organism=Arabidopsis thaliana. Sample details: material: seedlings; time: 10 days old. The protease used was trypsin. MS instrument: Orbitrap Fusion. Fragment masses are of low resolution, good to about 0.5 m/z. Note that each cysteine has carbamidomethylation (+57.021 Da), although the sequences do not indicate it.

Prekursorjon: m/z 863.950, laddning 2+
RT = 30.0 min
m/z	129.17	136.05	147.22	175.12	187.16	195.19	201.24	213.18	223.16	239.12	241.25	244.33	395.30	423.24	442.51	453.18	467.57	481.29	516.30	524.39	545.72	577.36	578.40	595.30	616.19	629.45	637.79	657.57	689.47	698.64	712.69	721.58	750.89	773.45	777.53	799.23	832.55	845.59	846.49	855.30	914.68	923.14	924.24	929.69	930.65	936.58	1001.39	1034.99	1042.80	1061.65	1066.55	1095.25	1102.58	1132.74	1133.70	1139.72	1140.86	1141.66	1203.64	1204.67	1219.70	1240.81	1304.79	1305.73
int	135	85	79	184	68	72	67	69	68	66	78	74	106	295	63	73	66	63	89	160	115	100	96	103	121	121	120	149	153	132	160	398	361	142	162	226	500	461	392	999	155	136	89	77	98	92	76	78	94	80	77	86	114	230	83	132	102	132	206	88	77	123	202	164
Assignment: TALHTAAM[Oxidation]ANNVELVR, near certain
Modified residues: oxidation on M8 | Elemental formula: C72H123N23O24S | Monoisotopic mass: 1725.8832 Da | Share of listed intensity explained: 37% | Bonds covered: 8 of 15 | Residues whose order the peaks leave open: T1-L3, A9-V12, E13-V15
Marked peaks: y1 at 175.12, a4 at 395.30, b4 at 423.24, y4 at 516.30, b5 at 524.39, b6-18 at 577.36, b6 at 595.30, y13^2 at 721.58, prec-18^2 at 855.30, y8 at 914.68, y9 at 1061.65, y10 at 1132.74, y10 13C at 1133.70, y11 at 1203.64, y11 13C at 1204.67, y12 at 1304.79, y12 13C at 1305.73